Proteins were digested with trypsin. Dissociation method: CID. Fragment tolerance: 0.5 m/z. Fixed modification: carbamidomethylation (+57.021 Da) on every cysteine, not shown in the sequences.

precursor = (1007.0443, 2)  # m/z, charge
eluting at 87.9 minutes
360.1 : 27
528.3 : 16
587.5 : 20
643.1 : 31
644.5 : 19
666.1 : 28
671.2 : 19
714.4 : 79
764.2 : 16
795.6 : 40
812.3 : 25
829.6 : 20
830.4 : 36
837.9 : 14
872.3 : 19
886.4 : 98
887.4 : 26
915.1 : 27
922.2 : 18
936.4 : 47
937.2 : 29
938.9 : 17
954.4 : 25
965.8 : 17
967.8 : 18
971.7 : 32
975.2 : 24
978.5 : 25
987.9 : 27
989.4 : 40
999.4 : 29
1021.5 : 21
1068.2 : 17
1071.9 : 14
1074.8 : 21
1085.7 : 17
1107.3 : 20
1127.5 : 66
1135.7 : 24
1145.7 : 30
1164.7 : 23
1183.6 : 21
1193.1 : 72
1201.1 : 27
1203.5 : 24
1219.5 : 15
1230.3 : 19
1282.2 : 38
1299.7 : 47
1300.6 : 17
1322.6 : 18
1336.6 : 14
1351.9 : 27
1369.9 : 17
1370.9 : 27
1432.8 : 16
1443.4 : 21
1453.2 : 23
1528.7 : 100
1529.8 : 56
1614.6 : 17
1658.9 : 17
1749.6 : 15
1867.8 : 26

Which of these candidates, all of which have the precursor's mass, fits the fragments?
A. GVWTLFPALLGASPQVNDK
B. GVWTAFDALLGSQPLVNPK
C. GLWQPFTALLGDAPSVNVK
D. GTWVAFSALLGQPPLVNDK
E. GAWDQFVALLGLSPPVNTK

The answer is GLWQPFTALLGDAPSVNVK, option C.

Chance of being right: 99%
Ion assignments: y3 +NVK (360.1), y7 (714.4), y8 +D (829.6), y9 +G (886.4), y10 +L (999.4), y12 +AL (1183.6), y15 +PFT (1528.7), y17(2+) +WQ (922.2), y18(2+) +L (978.5), b7 (830.4), b10 +ALL (1127.5), b12 +GD (1299.7), y5-H2O (528.3), y6 or y13(2+) (643.1), b7-H2O or y8-NH3 (812.3), y9+i (887.4), b12+i (1300.6), y15+i (1529.8)